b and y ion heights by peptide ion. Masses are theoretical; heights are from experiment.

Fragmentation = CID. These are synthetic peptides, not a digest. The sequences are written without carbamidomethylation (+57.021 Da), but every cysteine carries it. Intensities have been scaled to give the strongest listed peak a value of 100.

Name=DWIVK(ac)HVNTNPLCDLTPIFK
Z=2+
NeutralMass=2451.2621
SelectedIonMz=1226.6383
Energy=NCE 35
407.27[5] "y3+" | 415.20[9] "b3+" |
504.32[57] "y4+" | 514.27[5] "b4+" |
602.33[1] "y10++" | 605.37[16] "y5+" |
625.32[1] "b10++" | 659.35[1] "y11++" |
684.37[12] "b5+" | 709.87[11] "y12++" |
718.45[19] "y6+" | 730.39[6] "b12++" |
766.89[7] "y13++" | 810.40[6] "b13++" |
816.43[4] "y14++" | 821.43[46] "b6+" |
833.48[13] "y7+" | 867.92[4] "b14++" |
884.96[18] "y15++" | 920.50[55] "b7+" |
924.46[6] "b15++" | 970.01[40] "y16++" |
974.98[9] "b16++" | 993.51[16] "y8+" |
1019.54[32] "y17++" | 1023.51[9] "b17++" |
1034.54[20] "b8+" | 1076.09[4] "y18++" |
1080.05[73] "b18++" | 1106.59[3] "y9+" |
1135.59[22] "b9+" | 1153.59[10] "b19++" |
1169.12[100] "y19++" | 1203.64[64] "y10+" |
1249.63[30] "b10+" | 1317.69[33] "y11+" |
1346.69[2] "b11+" | 1418.73[18] "y12+" |
1459.77[10] "b12+" | 1532.78[62] "y13+" |
1619.80[7] "b13+" | 1631.85[31] "y14+" |
1734.83[21] "b14+" | 1768.91[44] "y15+" |
1847.91[14] "b15+" | 1939.01[6] "y16+" |
1948.96[27] "b16+"

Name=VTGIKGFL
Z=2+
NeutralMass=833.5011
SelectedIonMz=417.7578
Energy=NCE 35
132.10[3] "y1+" | 201.12[43] "b2+" |
336.19[1] "y3+" | 352.21[2] "b7++" |
368.22[6] "y7++" | 371.23[4] "b4+" |
464.29[4] "y4+" | 499.32[1] "b5+" |
577.37[3] "y5+" | 634.39[100] "y6+" |
703.41[11] "b7+" | 735.44[15] "y7+"

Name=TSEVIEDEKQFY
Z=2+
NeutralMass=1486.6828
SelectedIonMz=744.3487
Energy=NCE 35
318.13[7] "b3+" | 329.15[24] "y2+" |
417.20[18] "b4+" | 457.21[4] "y3+" |
530.28[15] "b5+" | 580.28[37] "b10++" |
585.30[17] "y4+" | 650.31[4] "y10++" |
653.81[100] "b11++" | 659.32[11] "b6+" |
714.35[9] "y5+" | 774.35[6] "b7+" |
829.37[24] "y6+" | 903.39[12] "b8+" |
958.42[43] "y7+" | 1031.49[20] "b9+" |
1071.50[32] "y8+" | 1159.55[67] "b10+" |
1170.57[7] "y9+" | 1299.61[2] "y10+" |
1306.62[20] "b11+"

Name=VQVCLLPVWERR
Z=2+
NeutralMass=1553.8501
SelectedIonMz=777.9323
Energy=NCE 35
228.13[21] "b2+" | 327.20[18] "b3+" |
331.22[35] "y2+" | 421.74[15] "y6++" |
460.26[12] "y3+" | 478.28[18] "y7++" |
487.23[21] "b4+" | 534.82[26] "y8++" |
600.32[29] "b5+" | 614.83[68] "y9++" |
646.34[100] "y4+" | 664.37[65] "y10++" |
713.40[82] "b6+" | 728.40[44] "y11++" |
745.41[94] "y5+" | 810.45[6] "b7+" |
842.46[94] "y6+" | 909.52[12] "b8+" |
955.55[29] "y7+" | 1068.63[15] "y8+" |
1095.60[9] "b9+" | 1224.64[6] "b10+" |
1228.66[24] "y9+" | 1327.73[12] "y10+" |
1380.75[50] "b11+"

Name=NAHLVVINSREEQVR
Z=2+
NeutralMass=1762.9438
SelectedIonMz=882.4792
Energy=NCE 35
323.15[75] "b3+" | 402.25[90] "y3+" |
436.23[90] "b4+" | 531.29[100] "y4+" |
535.30[100] "b5+" | 615.33[15] "y10++" |
617.34[25] "b11++" | 634.37[85] "b6+" |
660.33[50] "y5+" | 664.87[25] "y11++" |
681.86[15] "b12++" | 721.41[45] "y12++" |
745.89[30] "b13++" | 747.45[60] "b7+" |
789.94[85] "y13++" | 795.42[15] "b14++" |
816.43[40] "y6+" | 825.46[50] "y14++" |
861.49[80] "b8+" | 903.46[20] "y7+" |
948.53[15] "b9+" | 1017.51[25] "y8+" |
1104.63[30] "b10+" | 1130.59[20] "y9+" |
1229.66[30] "y10+" | 1233.67[80] "b11+" |
1328.73[20] "y11+" | 1362.71[90] "b12+" |
1441.81[5] "y12+" | 1490.77[15] "b13+" |
1589.84[70] "b14+"

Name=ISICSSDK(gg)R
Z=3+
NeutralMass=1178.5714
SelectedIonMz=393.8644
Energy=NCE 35
175.12[1] "y1+" | 201.12[12] "b2+" |
209.13[7] "y2++" | 266.65[2] "y3++" |
310.16[3] "y4++" | 353.68[4] "y5++" |
417.26[10] "y2+" | 433.69[23] "y6++" |
474.24[2] "b4+" | 490.23[60] "y7++" |
532.28[8] "y3+" | 533.75[100] "y8++" |
619.32[3] "y4+" | 706.35[6] "y5+" |
763.33[3] "b7+" | 866.38[2] "y6+"

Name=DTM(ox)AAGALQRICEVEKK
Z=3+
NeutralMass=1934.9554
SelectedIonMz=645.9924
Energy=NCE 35
217.08[2] "b2+" | 275.21[5] "y2+" |
364.12[7] "b3+" | 435.15[7] "b4+" |
503.32[3] "y4+" | 506.19[8] "b5+" |
516.25[3] "b10++" | 531.29[5] "y8++" |
563.21[2] "b6+" | 595.32[7] "y9++" |
632.36[3] "y5+" | 634.25[11] "b7+" |
651.86[4] "y10++" | 687.38[13] "y11++" |
715.89[100] "y12++" | 717.33[18] "b13++" |
747.33[2] "b8+" | 751.41[73] "y13++" |
766.86[3] "b14++" | 786.93[94] "y14++" |
792.39[5] "y6+" | 831.38[6] "b15++" |
860.45[41] "y15++" | 895.43[2] "b16++" |
905.48[4] "y7+"

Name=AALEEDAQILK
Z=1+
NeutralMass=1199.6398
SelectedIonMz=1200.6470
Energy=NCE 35
373.28[5] "y3+" | 385.21[3] "b4+" |
501.34[11] "y4+" | 514.25[8] "b5+" |
572.38[52] "y5+" | 629.28[24] "b6+" |
687.40[18] "y6+" | 700.31[39] "b7+" |
816.45[21] "y7+" | 828.37[92] "b8+" |
941.46[100] "b9+" | 945.49[14] "y8+" |
1054.54[27] "b10+" | 1058.57[18] "y9+" |
1129.61[3] "y10+"

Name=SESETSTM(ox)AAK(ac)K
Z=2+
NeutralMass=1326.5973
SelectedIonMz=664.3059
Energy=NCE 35
217.08[14] "b2+" | 304.11[9] "b3+" |
317.22[30] "y2+" | 388.26[21] "y3+" |
433.16[10] "b4+" | 448.23[8] "y8++" |
459.29[37] "y4+" | 512.75[2] "y9++" |
534.20[16] "b5+" | 556.27[100] "y10++" |
591.25[3] "b11++" | 606.33[21] "y5+" |
620.79[6] "y11++" | 621.24[9] "b6+" |
707.38[35] "y6+" | 722.28[4] "b7+" |
794.41[68] "y7+" | 869.32[10] "b8+" |
895.46[79] "y8+" | 940.36[7] "b9+" |
1011.39[14] "b10+" | 1024.50[16] "y9+" |
1111.53[32] "y10+" | 1181.50[43] "b11+"

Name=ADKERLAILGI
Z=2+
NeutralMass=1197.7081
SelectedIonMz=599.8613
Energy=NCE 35
189.12[3] "y2+" | 302.21[14] "y3+" |
315.17[2] "b3+" | 357.20[1] "b6++" |
378.26[2] "y7++" | 392.72[4] "b7++" |
415.29[5] "y4+" | 442.78[3] "y8++" |
444.21[4] "b4+" | 449.26[30] "b8++" |
486.33[4] "y5+" | 505.80[100] "b9++" |
506.83[48] "y9++" | 534.31[36] "b10++" |
564.34[7] "y10++" | 713.39[11] "b6+" |
755.51[10] "y7+" | 784.43[27] "b7+" |
884.56[9] "y8+" | 897.52[67] "b8+" |
1010.60[13] "b9+" | 1012.65[2] "y9+" |
1067.62[4] "b10+"

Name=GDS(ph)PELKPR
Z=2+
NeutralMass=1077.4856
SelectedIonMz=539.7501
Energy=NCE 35
175.12[3] "y1+" | 272.17[35] "y2+" |
340.05[9] "b3+" | 370.23[100] "y6++" |
400.27[25] "y3+" | 453.73[45] "y7++" |
511.24[2] "y8++" | 513.35[19] "y4+" |
566.15[7] "b5+" | 679.23[13] "b6+" |
739.45[28] "y6+" | 807.33[8] "b7+"

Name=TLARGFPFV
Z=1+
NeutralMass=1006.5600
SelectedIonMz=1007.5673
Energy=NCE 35
362.21[42] "y3+" | 442.28[100] "b4+" |
499.30[23] "b5+" | 509.28[18] "y4+" |
566.30[4] "y5+" | 646.37[53] "b6+" |
722.40[19] "y6+" | 743.42[10] "b7+" |
793.44[22] "y7+" | 890.49[65] "b8+" |
906.52[15] "y8+"